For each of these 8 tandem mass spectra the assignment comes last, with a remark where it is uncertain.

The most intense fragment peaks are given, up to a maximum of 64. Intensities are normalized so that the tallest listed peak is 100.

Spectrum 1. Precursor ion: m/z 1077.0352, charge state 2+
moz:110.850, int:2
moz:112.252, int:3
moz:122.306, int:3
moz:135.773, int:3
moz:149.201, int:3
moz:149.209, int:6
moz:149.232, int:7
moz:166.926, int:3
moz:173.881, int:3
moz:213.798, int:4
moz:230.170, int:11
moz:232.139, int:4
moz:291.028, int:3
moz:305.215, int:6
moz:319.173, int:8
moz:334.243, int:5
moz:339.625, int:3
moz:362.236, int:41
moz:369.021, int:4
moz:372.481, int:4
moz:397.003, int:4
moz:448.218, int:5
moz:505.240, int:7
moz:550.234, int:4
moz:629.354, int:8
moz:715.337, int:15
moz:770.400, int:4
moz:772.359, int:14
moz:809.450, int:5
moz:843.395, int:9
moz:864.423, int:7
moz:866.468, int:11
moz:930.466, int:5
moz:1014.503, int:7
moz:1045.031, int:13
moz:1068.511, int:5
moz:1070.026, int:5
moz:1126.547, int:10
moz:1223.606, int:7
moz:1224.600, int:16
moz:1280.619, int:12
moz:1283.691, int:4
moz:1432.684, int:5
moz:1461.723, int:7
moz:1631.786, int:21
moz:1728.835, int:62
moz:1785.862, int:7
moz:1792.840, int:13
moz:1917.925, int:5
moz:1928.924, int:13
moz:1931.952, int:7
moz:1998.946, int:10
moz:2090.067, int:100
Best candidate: (tmtpro)-GPP(ox)GPM(ox)GPP(ox)GLAGPP(ox)GESGR
Confidence: 55%
Alternatives: (tmtpro)-GPP(ox)GP(ox)MGPP(ox)GLAGPP(ox)GESGR 10%; other 35%
Localization is not certain.
Measured neutral mass: 2152.056 Da
Marked peaks, taking the likeliest candidate:
* 232.139 = y2
* 319.173 = y3
* 448.218 = y4
* 505.240 = y5
* 715.337 = y7
* 772.359 = y8
* 843.395 = y9
* 1126.547 = y12
* 1223.606 = y13
* 1280.619 = y14
* 362.236 = b1
* 629.354 = b4
* 930.466 = b7
* 809.450 = b6-CH4SO
* 866.468 = b7-CH4SO
* 334.243 = a1
* 1045.031 = precursor-CH4SO++
* 1068.511 = precursor-NH3++
* 305.215 = tag ion

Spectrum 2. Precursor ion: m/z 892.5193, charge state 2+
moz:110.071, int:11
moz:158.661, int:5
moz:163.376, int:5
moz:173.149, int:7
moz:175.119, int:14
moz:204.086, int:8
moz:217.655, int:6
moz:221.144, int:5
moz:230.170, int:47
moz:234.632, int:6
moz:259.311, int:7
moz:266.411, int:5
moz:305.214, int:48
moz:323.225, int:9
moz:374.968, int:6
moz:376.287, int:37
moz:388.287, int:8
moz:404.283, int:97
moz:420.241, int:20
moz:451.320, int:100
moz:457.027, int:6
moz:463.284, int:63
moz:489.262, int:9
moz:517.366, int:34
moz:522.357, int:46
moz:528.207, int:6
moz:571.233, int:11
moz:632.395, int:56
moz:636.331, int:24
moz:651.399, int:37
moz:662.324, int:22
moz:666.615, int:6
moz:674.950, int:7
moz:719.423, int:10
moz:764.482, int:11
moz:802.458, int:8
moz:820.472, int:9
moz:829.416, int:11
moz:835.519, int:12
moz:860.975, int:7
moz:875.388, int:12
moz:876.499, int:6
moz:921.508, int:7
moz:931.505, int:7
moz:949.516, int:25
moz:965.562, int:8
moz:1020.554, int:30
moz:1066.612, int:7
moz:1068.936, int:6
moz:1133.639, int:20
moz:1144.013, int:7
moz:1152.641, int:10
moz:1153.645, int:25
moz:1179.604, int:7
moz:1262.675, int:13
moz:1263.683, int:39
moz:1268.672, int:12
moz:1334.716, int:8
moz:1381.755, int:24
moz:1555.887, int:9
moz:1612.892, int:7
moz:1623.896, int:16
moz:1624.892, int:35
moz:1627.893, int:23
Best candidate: (tmtpro)-VIDSTEAIEAK(tmtpro)
Confidence: 99%
Alternatives: none found
Intensity explained: 50%
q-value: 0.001
Measured neutral mass: 1783.024 Da
Marked peaks:
* 451.320 = y1
* 522.357 = y2
* 651.399 = y3
* 764.482 = y4
* 835.519 = y5
* 1152.641 = y8
* 404.283 = b1
* 517.366 = b2
* 632.395 = b3
* 719.423 = b4
* 820.472 = b5
* 949.516 = b6
* 1020.554 = b7
* 1133.639 = b8
* 1262.675 = b9
* 802.458 = b5-H2O
* 931.505 = b6-H2O
* 376.287 = a1
* 305.214 = tag ion

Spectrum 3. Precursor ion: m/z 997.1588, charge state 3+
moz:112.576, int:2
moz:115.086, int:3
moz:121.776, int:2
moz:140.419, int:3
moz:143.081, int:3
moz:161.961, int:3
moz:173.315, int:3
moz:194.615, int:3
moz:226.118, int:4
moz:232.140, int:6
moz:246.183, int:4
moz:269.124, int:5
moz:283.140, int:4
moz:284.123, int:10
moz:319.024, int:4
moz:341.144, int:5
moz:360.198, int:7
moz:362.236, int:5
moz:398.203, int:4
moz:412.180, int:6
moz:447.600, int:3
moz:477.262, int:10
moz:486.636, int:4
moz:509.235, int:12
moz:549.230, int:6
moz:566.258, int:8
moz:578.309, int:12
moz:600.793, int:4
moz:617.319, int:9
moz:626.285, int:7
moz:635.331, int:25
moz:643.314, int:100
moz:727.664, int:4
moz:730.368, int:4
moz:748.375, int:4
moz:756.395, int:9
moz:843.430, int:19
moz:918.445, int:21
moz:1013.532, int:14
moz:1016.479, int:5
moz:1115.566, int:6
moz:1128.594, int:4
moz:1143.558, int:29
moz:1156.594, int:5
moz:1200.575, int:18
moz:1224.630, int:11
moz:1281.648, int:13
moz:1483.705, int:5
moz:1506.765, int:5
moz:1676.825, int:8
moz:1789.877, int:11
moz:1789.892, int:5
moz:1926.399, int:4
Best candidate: (tmtpro)-GDTGP(ox)P(ox)GPQGP(ox)P(ox)GPQGPNGLSIPGEQGR
Confidence: 75%
Alternatives: other 25%
Measured neutral mass: 2988.455 Da
Marked peaks:
* 232.140 = y2
* 360.198 = y3
* 643.314 = y6
* 756.395 = y7
* 843.430 = y8
* 1013.532 = y10
* 1224.630 = y12
* 1281.648 = y13
* 1506.765 = y15
* 1676.825 = y17
* 1789.877 = y18
* 362.236 = b1
* 477.262 = b2
* 578.309 = b3
* 635.331 = b4
* 748.375 = b5
* 918.445 = b7
* 1143.558 = b9
* 1200.575 = b10
* 1483.705 = b13
* 626.285 = y6-NH3
* 617.319 = b4-H2O
* 730.368 = b5-H2O
* 1115.566 = a9
* 226.118 = int PQ
* 269.124 = int GPN
* 283.140 = int GPQ
* 284.123 = int GP(ox)P(ox)
* 341.144 = int GP(ox)P(ox)G
* 412.180 = int QGP(ox)P(ox)
* 509.235 = int P(ox)P(ox)GPQ
* 566.258 = int P(ox)P(ox)GPQG

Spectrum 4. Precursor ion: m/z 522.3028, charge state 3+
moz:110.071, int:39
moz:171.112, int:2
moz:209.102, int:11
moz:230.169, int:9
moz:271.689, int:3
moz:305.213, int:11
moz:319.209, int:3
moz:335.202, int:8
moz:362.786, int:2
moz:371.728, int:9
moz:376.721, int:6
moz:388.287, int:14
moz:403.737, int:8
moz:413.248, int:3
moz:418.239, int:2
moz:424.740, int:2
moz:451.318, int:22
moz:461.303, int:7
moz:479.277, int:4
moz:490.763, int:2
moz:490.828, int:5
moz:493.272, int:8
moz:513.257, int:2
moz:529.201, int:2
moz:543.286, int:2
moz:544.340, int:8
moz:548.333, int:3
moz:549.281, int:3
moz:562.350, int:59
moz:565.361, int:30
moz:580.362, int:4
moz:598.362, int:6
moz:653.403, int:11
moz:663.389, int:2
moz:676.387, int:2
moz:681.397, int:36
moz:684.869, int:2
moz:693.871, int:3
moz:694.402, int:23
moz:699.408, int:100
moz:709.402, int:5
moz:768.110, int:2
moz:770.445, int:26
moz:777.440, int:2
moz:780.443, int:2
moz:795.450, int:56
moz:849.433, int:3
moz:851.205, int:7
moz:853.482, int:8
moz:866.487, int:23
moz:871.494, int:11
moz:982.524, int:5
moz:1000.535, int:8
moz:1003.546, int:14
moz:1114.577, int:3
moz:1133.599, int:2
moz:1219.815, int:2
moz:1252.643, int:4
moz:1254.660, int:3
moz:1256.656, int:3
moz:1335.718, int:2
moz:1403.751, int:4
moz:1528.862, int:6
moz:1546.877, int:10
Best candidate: EK(tmtpro)HATENK(tmtpro)
Confidence: 99%
Alternatives: none found
Intensity explained: 75%
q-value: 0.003
Measured neutral mass: 1563.887 Da
Marked peaks:
* 451.318 = y1
* 565.361 = y2
* 694.402 = y3
* 795.450 = y4
* 866.487 = y5
* 1003.546 = y6
* 562.350 = b2
* 699.408 = b3
* 770.445 = b4
* 871.494 = b5
* 1000.535 = b6
* 1114.577 = b7
* 548.333 = y2-NH3
* 676.387 = y3-H2O
* 777.440 = y4-H2O
* 424.740 = y5-H2O++
* 493.272 = y6-H2O++
* 544.340 = b2-H2O
* 681.397 = b3-H2O
* 376.721 = b4-H2O++
* 853.482 = b5-H2O
* 982.524 = b6-H2O
* 549.281 = b7-NH3++
* 209.102 = int HA
* 110.071 = immonium H
* 305.213 = tag ion

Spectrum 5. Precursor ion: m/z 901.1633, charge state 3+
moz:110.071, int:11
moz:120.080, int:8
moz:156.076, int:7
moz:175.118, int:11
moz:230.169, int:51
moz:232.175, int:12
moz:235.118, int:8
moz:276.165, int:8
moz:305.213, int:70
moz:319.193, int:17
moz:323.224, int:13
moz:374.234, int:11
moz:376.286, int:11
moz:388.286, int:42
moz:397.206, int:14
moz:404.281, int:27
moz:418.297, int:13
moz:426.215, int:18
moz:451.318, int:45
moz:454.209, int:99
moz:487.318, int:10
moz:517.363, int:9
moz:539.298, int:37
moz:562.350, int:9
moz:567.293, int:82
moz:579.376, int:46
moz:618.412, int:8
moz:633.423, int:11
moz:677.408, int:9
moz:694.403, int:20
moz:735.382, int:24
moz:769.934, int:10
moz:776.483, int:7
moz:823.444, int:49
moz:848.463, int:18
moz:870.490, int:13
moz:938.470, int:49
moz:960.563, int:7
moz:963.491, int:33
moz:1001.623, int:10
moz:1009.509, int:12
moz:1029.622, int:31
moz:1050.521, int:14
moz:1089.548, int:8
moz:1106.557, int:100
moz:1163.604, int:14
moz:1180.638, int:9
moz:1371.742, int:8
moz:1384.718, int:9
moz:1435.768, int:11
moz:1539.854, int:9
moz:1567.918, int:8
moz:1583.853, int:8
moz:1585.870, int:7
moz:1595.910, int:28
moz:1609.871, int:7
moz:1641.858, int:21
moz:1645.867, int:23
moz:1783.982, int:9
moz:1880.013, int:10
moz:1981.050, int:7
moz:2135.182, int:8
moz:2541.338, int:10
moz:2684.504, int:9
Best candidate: [+304.2071]-C[+45.9877]IPALDSLK[+304.2071]PAN[+0.9840]EDQK[+304.2071]
Confidence: 90%
Alternatives: none found
Measured neutral mass: 2700.468 Da
Marked peaks:
* 451.318 = y1
* 579.376 = y2
* 694.403 = y3
* 823.444 = y4
* 938.470 = y5
* 1009.509 = y6
* 1106.557 = y7
* 769.934 = y8++
* 2135.182 = y14
* 454.209 = b1
* 567.293 = b2
* 735.382 = b4
* 848.463 = b5
* 963.491 = b6
* 1050.521 = b7
* 1163.604 = b8
* 1595.910 = b9
* 562.350 = y2-NH3
* 426.215 = a1
* 539.298 = a2
* 1567.918 = a9
* 397.206 = int PALD
* 633.423 = int SLK[+304.2071]
* 305.213 = tag ion

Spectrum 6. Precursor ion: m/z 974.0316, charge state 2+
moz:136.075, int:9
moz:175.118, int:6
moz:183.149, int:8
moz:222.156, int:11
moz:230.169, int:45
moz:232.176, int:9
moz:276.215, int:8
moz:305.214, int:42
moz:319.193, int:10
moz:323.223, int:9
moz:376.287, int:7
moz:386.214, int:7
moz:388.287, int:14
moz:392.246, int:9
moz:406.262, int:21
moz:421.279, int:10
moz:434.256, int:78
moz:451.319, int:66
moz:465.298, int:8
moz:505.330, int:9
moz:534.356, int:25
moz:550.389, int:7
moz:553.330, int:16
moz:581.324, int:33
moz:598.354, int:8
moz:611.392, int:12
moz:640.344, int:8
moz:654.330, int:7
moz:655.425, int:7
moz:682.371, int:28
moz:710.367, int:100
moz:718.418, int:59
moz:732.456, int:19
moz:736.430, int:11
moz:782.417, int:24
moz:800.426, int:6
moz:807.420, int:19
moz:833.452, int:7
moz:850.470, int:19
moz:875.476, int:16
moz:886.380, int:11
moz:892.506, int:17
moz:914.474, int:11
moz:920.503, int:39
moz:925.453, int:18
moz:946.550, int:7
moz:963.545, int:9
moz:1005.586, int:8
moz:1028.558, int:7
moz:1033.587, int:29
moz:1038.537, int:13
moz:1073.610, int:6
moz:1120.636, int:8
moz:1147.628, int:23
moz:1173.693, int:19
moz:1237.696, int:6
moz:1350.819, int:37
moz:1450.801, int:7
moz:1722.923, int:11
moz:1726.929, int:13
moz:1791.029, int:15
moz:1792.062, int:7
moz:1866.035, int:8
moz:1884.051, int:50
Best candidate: (tmtpro)-EFEPLLNW(ox)M(ox)K(tmtpro)
Confidence: 90%
Alternatives: none found
Intensity explained: 55%
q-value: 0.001
Measured neutral mass: 1946.049 Da
Marked peaks:
* 451.319 = y1
* 598.354 = y2
* 800.426 = y3
* 914.474 = y4
* 1237.696 = y7
* 434.256 = b1
* 581.324 = b2
* 710.367 = b3
* 807.420 = b4
* 920.503 = b5
* 1033.587 = b6
* 1147.628 = b7
* 534.356 = y2-CH4SO
* 736.430 = y3-CH4SO
* 782.417 = y3-H2O
* 850.470 = y4-CH4SO
* 1173.693 = y7-CH4SO
* 406.262 = a1
* 553.330 = a2
* 682.371 = a3
* 892.506 = a5
* 1005.586 = a6
* 640.344 = int PLLNW(ox)
* 305.214 = tag ion

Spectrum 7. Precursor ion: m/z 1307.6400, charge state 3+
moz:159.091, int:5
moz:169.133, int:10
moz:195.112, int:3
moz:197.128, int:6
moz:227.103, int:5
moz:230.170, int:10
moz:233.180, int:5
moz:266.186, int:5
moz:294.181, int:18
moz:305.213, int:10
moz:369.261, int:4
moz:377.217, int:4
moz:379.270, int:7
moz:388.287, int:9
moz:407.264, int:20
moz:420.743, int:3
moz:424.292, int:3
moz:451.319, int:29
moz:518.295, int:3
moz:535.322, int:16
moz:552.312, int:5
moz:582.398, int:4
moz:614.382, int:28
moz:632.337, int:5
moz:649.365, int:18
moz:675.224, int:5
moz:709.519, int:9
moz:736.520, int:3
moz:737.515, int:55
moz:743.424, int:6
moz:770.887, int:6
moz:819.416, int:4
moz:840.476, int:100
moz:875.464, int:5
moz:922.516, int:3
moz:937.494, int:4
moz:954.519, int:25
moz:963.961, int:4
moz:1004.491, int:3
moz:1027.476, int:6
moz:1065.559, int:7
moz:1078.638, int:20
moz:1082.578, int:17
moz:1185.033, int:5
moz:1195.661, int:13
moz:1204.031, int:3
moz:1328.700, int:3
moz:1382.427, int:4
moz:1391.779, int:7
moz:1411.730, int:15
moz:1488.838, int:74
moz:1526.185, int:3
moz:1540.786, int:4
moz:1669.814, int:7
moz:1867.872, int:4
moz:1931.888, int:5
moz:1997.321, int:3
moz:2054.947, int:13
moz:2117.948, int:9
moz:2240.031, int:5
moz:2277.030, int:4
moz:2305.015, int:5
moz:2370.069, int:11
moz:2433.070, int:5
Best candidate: (tmtpro)-K(tmtpro)PEDW(diox)DEEM(ox)DGEWEPPVIQNPEYK(tmtpro)
Confidence: 85%
Alternatives: other 15%
Intensity explained: 81%
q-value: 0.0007
Measured neutral mass: 3919.898 Da
Marked peaks:
* 451.319 = y1
* 614.382 = y2
* 743.424 = y3
* 840.476 = y4
* 420.743 = y4++
* 954.519 = y5
* 1082.578 = y6
* 1195.661 = y7
* 1391.779 = y9
* 1488.838 = y10
* 737.515 = b1
* 369.261 = b1++
* 1078.638 = b4
* 1411.730 = b6
* 1540.786 = b7
* 770.887 = b7++
* 1669.814 = b8
* 1931.888 = b10
* 2117.948 = b12
* 2433.070 = b14
* 937.494 = y5-NH3
* 1065.559 = y6-NH3
* 1867.872 = b10-CH4SO
* 2240.031 = b13-CH4SO
* 709.519 = a1
* 169.133 = int PV-CO
* 195.112 = int PP
* 197.128 = int PV
* 227.103 = int PE
* 294.181 = int PPV
* 407.264 = int PPVI
* 535.322 = int PPVIQ
* 552.312 = int PVIQN
* 649.365 = int PPVIQN
* 675.224 = int PEDW(diox)D
* 159.091 = immonium W
* 305.213 = tag ion

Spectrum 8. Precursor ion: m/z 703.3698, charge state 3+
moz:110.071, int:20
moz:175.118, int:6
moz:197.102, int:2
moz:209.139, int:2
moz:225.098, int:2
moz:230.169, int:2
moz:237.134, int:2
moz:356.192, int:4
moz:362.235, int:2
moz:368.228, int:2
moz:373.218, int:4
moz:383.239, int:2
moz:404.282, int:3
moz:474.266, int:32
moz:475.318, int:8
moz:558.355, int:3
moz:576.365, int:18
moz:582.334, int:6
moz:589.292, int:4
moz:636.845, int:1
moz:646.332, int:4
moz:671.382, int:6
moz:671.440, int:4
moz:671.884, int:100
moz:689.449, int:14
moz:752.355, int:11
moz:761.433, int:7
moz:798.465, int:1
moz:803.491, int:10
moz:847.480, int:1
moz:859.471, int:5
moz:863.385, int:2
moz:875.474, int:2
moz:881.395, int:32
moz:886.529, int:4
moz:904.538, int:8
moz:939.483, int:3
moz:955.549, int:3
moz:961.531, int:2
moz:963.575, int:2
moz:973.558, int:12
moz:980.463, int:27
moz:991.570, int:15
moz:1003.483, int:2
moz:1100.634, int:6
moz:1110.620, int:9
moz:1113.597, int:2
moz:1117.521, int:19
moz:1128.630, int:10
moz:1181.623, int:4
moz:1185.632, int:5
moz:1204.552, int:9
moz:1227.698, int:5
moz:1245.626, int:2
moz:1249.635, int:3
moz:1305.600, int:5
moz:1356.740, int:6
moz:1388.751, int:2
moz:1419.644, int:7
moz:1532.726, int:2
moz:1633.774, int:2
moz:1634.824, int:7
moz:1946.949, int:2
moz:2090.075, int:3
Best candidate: unassigned
Measured neutral mass: 2107.088 Da

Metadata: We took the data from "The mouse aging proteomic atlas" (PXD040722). Species sampled: Mus musculus. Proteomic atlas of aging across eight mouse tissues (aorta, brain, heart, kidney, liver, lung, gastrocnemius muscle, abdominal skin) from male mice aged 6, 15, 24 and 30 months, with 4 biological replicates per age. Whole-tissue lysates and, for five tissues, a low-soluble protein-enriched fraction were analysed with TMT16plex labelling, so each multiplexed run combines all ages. Proteins were digested with trypsin. Source instrument: Orbitrap Fusion Lumos.